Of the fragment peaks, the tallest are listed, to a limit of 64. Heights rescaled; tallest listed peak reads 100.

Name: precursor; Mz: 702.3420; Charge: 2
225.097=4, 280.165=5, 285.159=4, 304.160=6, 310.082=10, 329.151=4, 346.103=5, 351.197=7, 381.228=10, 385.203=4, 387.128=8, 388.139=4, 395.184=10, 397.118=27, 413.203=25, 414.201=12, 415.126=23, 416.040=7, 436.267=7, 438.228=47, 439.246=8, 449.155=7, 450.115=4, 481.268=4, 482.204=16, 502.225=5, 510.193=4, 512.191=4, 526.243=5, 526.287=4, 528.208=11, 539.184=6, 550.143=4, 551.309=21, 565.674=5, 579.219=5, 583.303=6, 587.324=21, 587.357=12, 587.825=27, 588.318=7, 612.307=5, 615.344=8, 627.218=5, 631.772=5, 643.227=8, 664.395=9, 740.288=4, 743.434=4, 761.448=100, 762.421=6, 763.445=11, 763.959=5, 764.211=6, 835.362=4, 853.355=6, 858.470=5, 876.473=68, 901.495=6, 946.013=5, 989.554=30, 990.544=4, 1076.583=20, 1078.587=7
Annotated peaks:
y7	761.448
y8	876.473
y4	438.228
y9	989.554
b4-H2O	397.118
y11++ 13C	587.825
b4	415.126
y11++	587.324
y5	551.309
y10	1076.583
b5	528.208
y7++	381.228
b3-H2O	310.082
y6	664.395
int(PLLSGF)	615.344
a4	387.128
b6	643.227
y3	351.197
b8	853.355
y8-H2O	858.470
b8-H2O	835.362
b5-H2O	510.193
b7	740.288
int(SPSL)	385.203
y7-H2O	743.434
Leading candidate: C[Pyro-carbamidomethyl]SPSLDPLLSGFK (75%)

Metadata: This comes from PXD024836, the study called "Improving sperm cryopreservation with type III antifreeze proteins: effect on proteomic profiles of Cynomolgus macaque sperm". Sample details: organism: Macaca fascicularis; material: sperm. Proteins were proteolysed with trypsin. The mass spectrometer used for acquisition was timsTOF Pro.